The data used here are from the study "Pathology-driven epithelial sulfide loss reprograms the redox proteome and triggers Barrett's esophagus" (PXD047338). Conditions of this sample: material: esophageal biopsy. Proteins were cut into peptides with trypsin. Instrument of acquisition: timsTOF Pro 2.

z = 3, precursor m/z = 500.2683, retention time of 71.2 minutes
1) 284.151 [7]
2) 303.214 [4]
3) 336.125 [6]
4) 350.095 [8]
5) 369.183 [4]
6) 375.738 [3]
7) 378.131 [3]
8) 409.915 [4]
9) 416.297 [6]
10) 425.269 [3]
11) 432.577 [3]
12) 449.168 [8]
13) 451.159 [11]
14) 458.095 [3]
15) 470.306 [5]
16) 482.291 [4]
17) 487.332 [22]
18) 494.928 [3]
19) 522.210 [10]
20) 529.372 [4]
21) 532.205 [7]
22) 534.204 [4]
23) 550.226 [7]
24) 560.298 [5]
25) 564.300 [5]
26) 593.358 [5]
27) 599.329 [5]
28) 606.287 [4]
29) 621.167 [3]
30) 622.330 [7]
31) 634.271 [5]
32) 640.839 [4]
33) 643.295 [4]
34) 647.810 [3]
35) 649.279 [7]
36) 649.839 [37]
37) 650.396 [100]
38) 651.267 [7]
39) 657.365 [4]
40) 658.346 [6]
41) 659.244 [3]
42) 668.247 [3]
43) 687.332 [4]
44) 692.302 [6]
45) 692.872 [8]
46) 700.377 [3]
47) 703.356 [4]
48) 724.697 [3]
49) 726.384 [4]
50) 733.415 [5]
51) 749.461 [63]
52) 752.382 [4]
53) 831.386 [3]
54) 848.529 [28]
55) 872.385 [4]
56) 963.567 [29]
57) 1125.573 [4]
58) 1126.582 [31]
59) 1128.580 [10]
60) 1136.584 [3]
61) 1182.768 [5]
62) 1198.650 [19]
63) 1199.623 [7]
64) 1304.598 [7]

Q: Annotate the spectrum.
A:
mz,ion
650.396,y5
749.461,y6
649.839,y11++
1126.582,y9
963.567,y8
848.529,y7
487.332,y4
449.168,internal AM(+31.99)DV
651.267,b6
416.297,y3
470.306,y4-NH3
599.329,y10++
640.839,y11-H2O++
303.214,y2
482.291,y8++
378.131,internal M(+31.99)DV
831.386,b8-H2O

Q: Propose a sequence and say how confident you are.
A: TVTAM(+31.99)DVVYALKR, very likely